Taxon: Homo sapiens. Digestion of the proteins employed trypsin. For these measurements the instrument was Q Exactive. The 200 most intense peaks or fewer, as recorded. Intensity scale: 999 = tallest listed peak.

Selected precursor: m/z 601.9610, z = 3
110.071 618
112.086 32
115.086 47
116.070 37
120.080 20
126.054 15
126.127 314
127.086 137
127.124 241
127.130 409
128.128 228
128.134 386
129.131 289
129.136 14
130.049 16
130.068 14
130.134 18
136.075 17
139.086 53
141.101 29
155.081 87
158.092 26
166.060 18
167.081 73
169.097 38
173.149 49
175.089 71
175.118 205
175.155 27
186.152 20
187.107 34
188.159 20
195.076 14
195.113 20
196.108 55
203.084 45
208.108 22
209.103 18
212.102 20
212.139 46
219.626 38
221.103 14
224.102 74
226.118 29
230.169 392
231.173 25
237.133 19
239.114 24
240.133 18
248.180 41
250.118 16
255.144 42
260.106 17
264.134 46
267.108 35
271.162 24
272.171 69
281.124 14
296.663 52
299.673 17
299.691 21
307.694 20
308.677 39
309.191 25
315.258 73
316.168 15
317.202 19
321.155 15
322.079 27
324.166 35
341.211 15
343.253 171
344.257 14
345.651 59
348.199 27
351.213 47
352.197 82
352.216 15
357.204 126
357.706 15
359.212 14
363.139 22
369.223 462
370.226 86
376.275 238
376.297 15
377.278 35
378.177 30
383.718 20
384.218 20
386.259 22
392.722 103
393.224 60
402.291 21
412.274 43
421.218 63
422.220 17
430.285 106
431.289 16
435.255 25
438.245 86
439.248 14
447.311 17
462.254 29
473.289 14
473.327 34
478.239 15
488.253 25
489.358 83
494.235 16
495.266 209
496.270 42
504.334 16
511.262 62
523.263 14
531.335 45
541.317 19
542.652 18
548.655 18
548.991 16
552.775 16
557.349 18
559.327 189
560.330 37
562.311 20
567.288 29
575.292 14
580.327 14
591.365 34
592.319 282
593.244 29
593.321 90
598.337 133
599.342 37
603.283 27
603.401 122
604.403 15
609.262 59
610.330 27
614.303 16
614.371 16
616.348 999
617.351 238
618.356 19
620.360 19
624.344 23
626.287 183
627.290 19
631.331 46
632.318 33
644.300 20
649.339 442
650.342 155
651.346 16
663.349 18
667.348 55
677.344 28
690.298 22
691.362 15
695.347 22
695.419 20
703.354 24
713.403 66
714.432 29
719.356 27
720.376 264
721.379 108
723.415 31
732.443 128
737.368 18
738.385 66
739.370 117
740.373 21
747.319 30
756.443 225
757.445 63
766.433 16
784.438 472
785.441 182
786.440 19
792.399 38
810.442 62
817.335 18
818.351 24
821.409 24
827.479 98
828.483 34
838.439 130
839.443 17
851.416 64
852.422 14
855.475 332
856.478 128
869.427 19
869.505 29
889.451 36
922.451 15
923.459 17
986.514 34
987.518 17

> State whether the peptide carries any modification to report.
Yes (a TMT 6/10/11-plex tag on the N-terminus and phosphorylation on S13).

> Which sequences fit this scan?
[+229.1629]-LSEGPAAMAGPGS[+79.9663]PPR
Confidence: almost certain

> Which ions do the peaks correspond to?
112.086 immonium R-NH3 | 126.127 reporter ion | 127.086 int(GP-CO) | 127.124 reporter ion | 127.130 reporter ion | 128.128 reporter ion | 128.134 reporter ion | 129.131 reporter ion | 129.136 reporter ion | 130.134 reporter ion | 141.101 int(PA-CO) | 155.081 int(GP) | 158.092 y1-NH3 | 169.097 int(PA) | 175.089 int(AM-CO) | 175.118 y1 | 195.113 int(PP) | 203.084 int(AM) | 212.102 int(GPG) | 219.626 y4-H3PO4++ | 226.118 int(GPA) | 230.169 whole tag | 231.173 whole tag isotope | 240.133 int(PAA) | 255.144 y2-NH3 | 260.106 int(MAG) | 272.171 y2 | 296.663 y6-H3PO4++ | 315.258 a1 | 322.079 int(PGS[+79.9663]) | 343.253 b1 | 344.257 b1 isotope | 345.651 y6++ | 351.213 y3-H2O | 352.197 y3-NH3 | 352.216 y3-H2O isotope | 369.223 y3 | 370.226 y3 isotope | 402.291 a2 | 412.274 b2-H2O | 430.285 b2 | 431.289 b2 isotope | 438.245 y4-H3PO4 | 439.248 y4-H3PO4 isotope | 495.266 y5-H3PO4 | 496.270 y5-H3PO4 isotope | 531.335 a3 | 541.317 b3-H2O | 559.327 b3 | 560.330 b3 isotope | 592.319 y6-H3PO4 | 593.244 y5 | 593.321 y6-H3PO4 isotope | 598.337 b4-H2O | 599.342 b4-H2O isotope | 616.348 b4 | 617.351 b4 isotope | 618.356 b4 2nd isotope | 649.339 y7-H3PO4 | 650.342 y7-H3PO4 isotope | 651.346 y7-H3PO4 2nd isotope | 690.298 y6 | 713.403 b5 | 720.376 y8-H3PO4 | 721.379 y8-H3PO4 isotope | 747.319 y7 | 756.443 a6 | 757.445 a6 isotope | 766.433 b6-H2O | 784.438 b6 | 785.441 b6 isotope | 786.440 b6 2nd isotope | 818.351 y8 | 827.479 a7 | 828.483 a7 isotope | 851.416 y9-H3PO4 | 852.422 y9-H3PO4 isotope | 855.475 b7 | 856.478 b7 isotope | 922.451 y10-H3PO4 | 923.459 y10-H3PO4 isotope | 986.514 b8 | 987.518 b8 isotope

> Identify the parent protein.
AP-4 complex accessory subunit RUSC2 (RUSC2, Q8N2Y8), residues 524 to 539.

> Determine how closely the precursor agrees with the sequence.
The calculated m/z equals 601.9603; accordingly, the error equals +1.2 ppm.

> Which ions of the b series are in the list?
b1, b2, b3, b4, b5, b6, b7 and b8.